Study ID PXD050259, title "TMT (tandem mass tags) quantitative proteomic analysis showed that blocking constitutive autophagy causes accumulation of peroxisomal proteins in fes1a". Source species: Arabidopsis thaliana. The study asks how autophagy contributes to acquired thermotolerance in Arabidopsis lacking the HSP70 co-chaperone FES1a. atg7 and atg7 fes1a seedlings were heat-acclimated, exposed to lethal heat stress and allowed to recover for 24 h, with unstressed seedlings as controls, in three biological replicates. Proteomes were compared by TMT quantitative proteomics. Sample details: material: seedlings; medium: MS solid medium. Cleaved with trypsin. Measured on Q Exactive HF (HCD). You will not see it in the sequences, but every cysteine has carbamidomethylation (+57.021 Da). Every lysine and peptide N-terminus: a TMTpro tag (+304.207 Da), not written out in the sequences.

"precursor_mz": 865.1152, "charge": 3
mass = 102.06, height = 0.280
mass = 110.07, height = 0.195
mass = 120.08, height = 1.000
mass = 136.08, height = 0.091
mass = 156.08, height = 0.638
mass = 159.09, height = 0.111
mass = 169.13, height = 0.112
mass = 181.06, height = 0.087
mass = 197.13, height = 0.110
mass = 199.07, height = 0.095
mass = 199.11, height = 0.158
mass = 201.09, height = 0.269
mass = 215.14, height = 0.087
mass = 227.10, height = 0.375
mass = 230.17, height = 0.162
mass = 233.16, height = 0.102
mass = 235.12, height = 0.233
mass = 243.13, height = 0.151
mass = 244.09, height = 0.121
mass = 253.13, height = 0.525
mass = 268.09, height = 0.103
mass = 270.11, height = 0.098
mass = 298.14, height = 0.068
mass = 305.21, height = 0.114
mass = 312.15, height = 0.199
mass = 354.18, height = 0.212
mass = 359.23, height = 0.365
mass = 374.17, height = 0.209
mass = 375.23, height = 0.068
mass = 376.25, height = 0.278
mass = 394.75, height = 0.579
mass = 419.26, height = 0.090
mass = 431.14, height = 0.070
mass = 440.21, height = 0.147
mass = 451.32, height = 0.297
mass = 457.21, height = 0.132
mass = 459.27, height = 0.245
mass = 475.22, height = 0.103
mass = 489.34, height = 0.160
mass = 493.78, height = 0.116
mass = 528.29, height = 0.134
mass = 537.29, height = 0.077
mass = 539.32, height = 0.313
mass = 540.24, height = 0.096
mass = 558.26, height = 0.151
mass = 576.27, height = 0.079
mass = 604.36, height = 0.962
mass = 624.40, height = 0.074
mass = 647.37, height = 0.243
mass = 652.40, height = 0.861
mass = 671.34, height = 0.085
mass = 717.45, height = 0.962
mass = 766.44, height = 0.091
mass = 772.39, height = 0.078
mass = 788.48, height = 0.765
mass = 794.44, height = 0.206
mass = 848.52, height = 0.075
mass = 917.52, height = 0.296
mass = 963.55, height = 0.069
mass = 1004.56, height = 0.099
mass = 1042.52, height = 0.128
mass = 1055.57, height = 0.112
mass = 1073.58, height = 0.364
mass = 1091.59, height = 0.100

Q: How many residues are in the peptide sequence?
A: The peptide has 21 residues.

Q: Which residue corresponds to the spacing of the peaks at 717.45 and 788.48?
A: The residue mass of alanine (A) is 71.04, which matches the gap of 71.03.

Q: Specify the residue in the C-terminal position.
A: Histidine (H).

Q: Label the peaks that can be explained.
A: y1 156.08, y2 253.13, y3 354.18, y9 1042.52, b1 376.25, b2 489.34, b3 604.36, b4 717.45, b5 788.48, b6 917.52, b7 1004.56, b8 1091.59, y2-H2O 235.12, b8-H2O 1073.58, int TI-H2O 197.13, int TP 199.11, int AE 201.09, int TI 215.14, int PE 227.10, int LE 243.13, int EAP 298.14, int PEF 374.17, int PEFT 475.22, int PEFTT 576.27, immonium E 102.06, immonium H 110.07, immonium F 120.08, cleaved tag 305.21

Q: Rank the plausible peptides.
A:
#1 AIDLAESSFLEAPEFTTITPH | 99%

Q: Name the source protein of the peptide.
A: Anthranilate synthase alpha subunit 2, chloroplastic (ASA2, P32069), residues 597 to 617 (not unique: other genes encoding it, 2).

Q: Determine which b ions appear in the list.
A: b1, b2, b3, b4, b5, b6, b7 and b8.

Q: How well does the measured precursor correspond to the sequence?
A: Theory gives m/z 865.1167; the error is then -1.8 ppm.

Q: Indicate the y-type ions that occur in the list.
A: y1, y2, y3 and y9.